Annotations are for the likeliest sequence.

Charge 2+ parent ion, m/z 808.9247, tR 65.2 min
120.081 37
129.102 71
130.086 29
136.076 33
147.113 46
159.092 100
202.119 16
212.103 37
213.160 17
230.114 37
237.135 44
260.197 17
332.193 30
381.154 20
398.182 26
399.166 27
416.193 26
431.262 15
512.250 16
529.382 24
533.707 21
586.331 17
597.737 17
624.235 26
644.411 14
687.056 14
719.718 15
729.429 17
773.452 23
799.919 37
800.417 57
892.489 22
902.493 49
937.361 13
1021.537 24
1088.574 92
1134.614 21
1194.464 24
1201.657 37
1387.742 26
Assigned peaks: y1 at 147.11 | y2 at 260.20 | y4 at 529.38 | y5 at 644.41 | y6 at 773.45 | y7 at 902.49 | y8 at 1088.57 | y9 at 1201.66 | y10 at 1387.74 | b2 at 230.11 | b3 at 416.19 | y1-H2O at 129.10 | y1-NH3 at 130.09 | b2-H2O at 212.10 | b3-H2O at 398.18 | b3-NH3 at 399.17 | b4-NH3 at 512.25 | a2 at 202.12 | p-H2O 2+ at 799.92 | p-NH3 2+ at 800.42 | imm. W at 159.09
What it could be:
1. QTWLWEEDRILK (firm)
PTMs: none
Bond coverage: 9 of 11
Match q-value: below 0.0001
Protein match: Telomeric repeat-binding factor 1 (Terf1, P70371)
Protein positions: 368-379
Species: Mus musculus
Precursor neutral mass: 1615.835 Da

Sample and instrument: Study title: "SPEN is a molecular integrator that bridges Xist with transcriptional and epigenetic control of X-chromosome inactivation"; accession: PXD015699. Sample source (organism): Mus musculus. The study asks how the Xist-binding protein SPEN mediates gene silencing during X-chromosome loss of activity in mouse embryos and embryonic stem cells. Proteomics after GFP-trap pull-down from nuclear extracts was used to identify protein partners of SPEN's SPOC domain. The sample: material: nuclear extract; extract: GFP-trap immunoprecipitate. Digestion of the proteins employed trypsin. Instrument = Q Exactive HF-X; fragmentation = HCD.